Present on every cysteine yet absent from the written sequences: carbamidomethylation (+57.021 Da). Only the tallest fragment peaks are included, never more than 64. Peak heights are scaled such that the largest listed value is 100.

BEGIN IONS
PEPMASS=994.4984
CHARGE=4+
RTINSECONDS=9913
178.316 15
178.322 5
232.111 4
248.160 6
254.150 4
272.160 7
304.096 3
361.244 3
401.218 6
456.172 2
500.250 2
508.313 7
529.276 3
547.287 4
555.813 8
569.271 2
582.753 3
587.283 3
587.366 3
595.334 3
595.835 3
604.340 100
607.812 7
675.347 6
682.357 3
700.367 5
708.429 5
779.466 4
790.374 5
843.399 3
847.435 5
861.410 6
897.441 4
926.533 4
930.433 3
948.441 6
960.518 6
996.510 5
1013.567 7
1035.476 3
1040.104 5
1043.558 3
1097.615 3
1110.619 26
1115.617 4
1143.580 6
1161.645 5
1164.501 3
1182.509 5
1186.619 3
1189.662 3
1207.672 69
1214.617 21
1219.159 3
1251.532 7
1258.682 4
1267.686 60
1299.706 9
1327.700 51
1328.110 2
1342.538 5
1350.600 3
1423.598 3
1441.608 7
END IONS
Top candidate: GLTFQQN[Deamidated]ASSM[Oxidation]CVPDQDTAIRVFAIPPSFASIFLTK (very likely)
Mods: deamidation on N7 and oxidation on M11
Precursor mass error: +1.3 ppm
Cleavages seen: 24 of 35
Measured neutral mass: 3973.964 Da
Order not fixed by the main ion series: G1-T3, F4-Q5, T18-A24, S31-I32, T35-K36
Peaks accounted for:
248.160 y2
254.150 b3-H2O
272.160 b3
361.244 y3
401.218 b4-H2O
456.172 int PDQD
500.250 int PPSFA
508.313 y4
529.276 b5-H2O
547.287 b5
555.813 y10++
587.283 int PPSFAS
595.334 y11-H2O++
595.835 y11-H2O++ M+1
604.340 y11++
675.347 b6
708.429 y6
779.466 y7
790.374 b7
843.399 b8-H2O
861.410 b8
926.533 y8
930.433 b9-H2O
948.441 b9
1013.567 y9
1035.476 b10
1040.104 y19++
1097.615 y20++
1110.619 y10
1161.645 y21++
1164.501 b11-H2O
1182.509 b11
1189.662 y11-H2O
1207.672 y11
1219.159 y22++
1258.682 y23-H2O++
1267.686 y23++
1328.110 b24++
1342.538 b12
1423.598 b13-H2O
1441.608 b13

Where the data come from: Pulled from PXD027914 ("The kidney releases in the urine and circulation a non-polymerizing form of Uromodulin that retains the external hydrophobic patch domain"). Species: Homo sapiens. Recorded for this sample: method: Orbitrap Fusion Lumos, trypsin digest, EThcD. Protease for the digest: trypsin. These are HCD spectra.